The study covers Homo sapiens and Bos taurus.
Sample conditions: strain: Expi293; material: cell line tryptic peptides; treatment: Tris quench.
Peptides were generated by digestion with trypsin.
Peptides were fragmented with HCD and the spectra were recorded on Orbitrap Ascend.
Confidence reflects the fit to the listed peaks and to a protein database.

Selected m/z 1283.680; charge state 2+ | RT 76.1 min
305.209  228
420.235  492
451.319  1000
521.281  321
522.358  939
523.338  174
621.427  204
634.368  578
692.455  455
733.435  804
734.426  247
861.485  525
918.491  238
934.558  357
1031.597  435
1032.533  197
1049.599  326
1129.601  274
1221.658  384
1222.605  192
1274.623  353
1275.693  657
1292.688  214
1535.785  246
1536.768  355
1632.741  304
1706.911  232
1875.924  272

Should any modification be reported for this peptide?
Yes, modified as follows: a TMTpro tag on the N-terminus and a TMTpro tag on K19.

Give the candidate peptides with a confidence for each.
1) (+304.21)-DTLVQGLNEAGDDLEAVAK(+304.21) (confidence 99%)

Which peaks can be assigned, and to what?
y1: 451.319
y2: 522.358
b4: 733.435
y10-NH3: 1275.693
b3: 634.368
b5: 861.485
b1: 420.235
y4: 692.455
b7: 1031.597
y9: 1221.658
y7: 1049.599
b2: 521.281
y12: 1535.785
tag ion: 305.209
y10: 1292.688
y3: 621.427

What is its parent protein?
eIF5-mimic protein 1 (BZW2, Q9Y6E2, Homo sapiens), residues 32 to 50 (not unique: other genes encoding it, 2).

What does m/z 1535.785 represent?
At m/z 1535.785 the ion is y12, which denotes the last 12 residues (NEAGDDLEAVAK), charge 1+.

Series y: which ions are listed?
y1, y2, y3, y4, y7, y9, y10 and y12.